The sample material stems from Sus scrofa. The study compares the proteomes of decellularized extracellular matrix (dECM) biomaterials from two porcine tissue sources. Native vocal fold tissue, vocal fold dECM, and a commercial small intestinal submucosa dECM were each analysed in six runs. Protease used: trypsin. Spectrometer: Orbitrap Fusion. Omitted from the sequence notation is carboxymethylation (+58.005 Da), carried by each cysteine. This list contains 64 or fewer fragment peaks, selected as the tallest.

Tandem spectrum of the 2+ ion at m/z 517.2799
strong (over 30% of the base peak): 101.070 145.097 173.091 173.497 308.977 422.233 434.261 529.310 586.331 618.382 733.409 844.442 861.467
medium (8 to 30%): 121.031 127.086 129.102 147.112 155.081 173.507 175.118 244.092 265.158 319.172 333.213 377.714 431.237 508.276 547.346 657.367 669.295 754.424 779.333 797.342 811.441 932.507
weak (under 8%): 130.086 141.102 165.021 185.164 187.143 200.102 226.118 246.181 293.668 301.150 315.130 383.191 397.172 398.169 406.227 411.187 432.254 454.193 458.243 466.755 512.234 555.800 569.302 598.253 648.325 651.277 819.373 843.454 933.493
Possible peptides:
- TAQDALTSVK, 0.99
Modified residues: none
Molecular formula: C43H76N12O17
Intensity explained: 62%
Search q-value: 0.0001
Neutral mass: 1032.545 Da
Fragment ions: 145.097 [a2] | 733.409 [y7] | 861.467 [y8] | 422.233 [y8-H2O(2+)] | 173.091 [b2] | 434.261 [y4] | 844.442 [y8-NH3] | 618.382 [y6] | 101.070 [imm Q] | 547.346 [y5] | 431.237 [y8(2+)] | 333.213 [y3] | 129.102 [y1-H2O] | 147.112 [y1] | 155.081 [b2-H2O] | 508.276 [p-H2O(2+)] | 932.507 [y9] | 244.092 [int. QD] | 458.243 [y9-NH3(2+)] | 200.102 [int. AQ] | 843.454 [y8-H2O] | 466.755 [y9(2+)] | 130.086 [y1-NH3] | 301.150 [b3] | 315.130 [int. AQD] | 246.181 [y2] | 398.169 [b4-H2O]